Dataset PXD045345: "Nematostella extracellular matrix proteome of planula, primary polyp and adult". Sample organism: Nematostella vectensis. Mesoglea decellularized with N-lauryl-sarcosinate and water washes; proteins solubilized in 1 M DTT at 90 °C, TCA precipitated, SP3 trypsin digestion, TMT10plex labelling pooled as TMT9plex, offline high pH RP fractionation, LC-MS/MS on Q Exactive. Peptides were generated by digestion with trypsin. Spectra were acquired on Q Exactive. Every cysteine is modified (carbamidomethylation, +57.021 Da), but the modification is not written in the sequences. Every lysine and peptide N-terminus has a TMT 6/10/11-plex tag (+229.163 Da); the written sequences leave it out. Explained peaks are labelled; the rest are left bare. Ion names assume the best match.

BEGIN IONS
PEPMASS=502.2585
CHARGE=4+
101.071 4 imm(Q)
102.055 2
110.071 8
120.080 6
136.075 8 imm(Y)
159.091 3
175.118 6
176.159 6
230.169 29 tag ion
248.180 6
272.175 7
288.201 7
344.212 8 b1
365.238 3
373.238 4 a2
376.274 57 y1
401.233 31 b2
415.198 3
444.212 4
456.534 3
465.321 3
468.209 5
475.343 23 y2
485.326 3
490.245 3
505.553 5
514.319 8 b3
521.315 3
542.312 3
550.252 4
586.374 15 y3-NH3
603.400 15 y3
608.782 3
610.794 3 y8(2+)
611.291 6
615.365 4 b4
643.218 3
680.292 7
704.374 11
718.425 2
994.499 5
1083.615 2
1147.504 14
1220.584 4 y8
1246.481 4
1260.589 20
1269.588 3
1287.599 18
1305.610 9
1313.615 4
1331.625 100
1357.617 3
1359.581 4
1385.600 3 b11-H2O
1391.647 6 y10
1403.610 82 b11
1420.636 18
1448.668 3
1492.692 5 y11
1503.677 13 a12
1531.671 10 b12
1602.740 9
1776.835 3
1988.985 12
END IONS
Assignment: NGLTGNYGMLDQVK with a calcium ion in place of two protons (+37.947 Da); the site is not settled - probable, 90%
Observed mass: 2005.005 Da